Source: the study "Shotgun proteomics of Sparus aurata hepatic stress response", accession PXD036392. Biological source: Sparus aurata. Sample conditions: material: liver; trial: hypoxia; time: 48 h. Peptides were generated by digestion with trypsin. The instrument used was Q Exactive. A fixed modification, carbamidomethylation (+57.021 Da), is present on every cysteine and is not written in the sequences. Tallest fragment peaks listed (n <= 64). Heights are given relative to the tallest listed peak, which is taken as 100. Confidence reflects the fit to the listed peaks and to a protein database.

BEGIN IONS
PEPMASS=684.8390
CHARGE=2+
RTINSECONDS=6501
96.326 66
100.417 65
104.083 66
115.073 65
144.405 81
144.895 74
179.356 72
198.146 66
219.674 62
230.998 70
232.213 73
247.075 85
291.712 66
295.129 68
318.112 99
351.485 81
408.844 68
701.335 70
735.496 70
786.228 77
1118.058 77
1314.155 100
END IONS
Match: MDAIYGTLEDLK
Confidence in the match: low
Also possible: none close
Neutral mass: 1367.663 Da
Annotation: 247.075 (b(2)) | 318.112 (b(3))